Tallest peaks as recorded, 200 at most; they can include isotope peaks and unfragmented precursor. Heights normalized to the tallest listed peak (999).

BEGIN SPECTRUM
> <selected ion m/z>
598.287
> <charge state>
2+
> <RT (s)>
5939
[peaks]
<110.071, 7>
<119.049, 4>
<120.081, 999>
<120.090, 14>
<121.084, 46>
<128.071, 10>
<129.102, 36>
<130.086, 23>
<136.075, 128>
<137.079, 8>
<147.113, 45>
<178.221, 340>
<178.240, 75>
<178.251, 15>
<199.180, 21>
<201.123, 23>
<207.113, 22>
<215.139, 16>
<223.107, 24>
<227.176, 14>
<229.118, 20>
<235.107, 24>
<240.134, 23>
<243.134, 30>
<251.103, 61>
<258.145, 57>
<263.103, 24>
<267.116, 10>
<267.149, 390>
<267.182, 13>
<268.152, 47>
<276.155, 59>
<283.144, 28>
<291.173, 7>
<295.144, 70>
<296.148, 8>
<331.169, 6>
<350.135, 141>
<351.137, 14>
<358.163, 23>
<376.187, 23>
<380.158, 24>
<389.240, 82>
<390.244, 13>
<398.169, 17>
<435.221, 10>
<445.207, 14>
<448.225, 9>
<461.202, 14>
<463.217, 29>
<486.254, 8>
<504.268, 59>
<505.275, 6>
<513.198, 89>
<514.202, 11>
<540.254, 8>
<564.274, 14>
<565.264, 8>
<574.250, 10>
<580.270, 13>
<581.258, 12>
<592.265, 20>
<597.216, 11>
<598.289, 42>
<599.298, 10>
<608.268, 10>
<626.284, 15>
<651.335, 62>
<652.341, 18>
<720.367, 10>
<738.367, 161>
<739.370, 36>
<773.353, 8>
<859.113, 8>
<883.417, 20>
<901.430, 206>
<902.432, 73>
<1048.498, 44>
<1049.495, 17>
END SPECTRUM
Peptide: FFYSFDLEK
Confidence in the match: 99%
Other possibilities: -
PTMs: none | Formula: C60H78N10O16 | Calculated mass: 1194.5597 Da | Bond coverage: 8 of 8 | Order not fixed by the main ion series: none
Assignments:
m/z 147.11: y1 +K
m/z 276.16: y2 +E
m/z 389.24: y3 +L
m/z 504.27: y4 +D
m/z 651.34: y5 +F
m/z 738.37: y6 +S
m/z 901.43: y7 +Y
m/z 1048.50: y8 +F
m/z 295.14: b2 +FF
m/z 129.10: y1-H2O
m/z 130.09: y1-NH3
m/z 258.15: y2-H2O
m/z 486.25: y4-H2O
m/z 883.42: y7-H2O
m/z 267.15: a2
m/z 598.29: parent^2
m/z 201.12: internal-DL-CO
m/z 207.11: internal-SF-CO
m/z 215.14: internal-LE-CO
m/z 223.11: internal-YS-CO
m/z 229.12: internal-DL
m/z 235.11: internal-SF
m/z 243.13: internal-LE
m/z 251.10: internal-YS
m/z 263.10: internal-FD
m/z 350.14: internal-SFD
m/z 358.16: internal-DLE
m/z 376.19: internal-FDL
m/z 380.16: internal-FYS-H2O
m/z 398.17: internal-FYS
m/z 463.22: internal-SFDL
m/z 513.20: internal-YSFD
m/z 120.08: Imm-F
m/z 136.08: Imm-Y
m/z 121.08: Imm-F 13C
m/z 137.08: Imm-Y 13C
m/z 268.15: a2 13C
m/z 296.15: b2 13C
m/z 351.14: internal-SFD 13C
m/z 390.24: y3 13C
m/z 505.28: y4 13C
m/z 514.20: internal-YSFD 13C
m/z 652.34: y5 13C
m/z 739.37: y6 13C
m/z 902.43: y7 13C
m/z 1049.50: y8 13C

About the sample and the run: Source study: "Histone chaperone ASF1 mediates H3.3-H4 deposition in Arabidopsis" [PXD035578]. The biological source of the sample is Arabidopsis thaliana. The sample: strain: Col-0; method: IP-MS, 140 min gradient, Orbitrap. Enzymatic digestion was performed using trypsin. Ion dissociation was performed by HCD.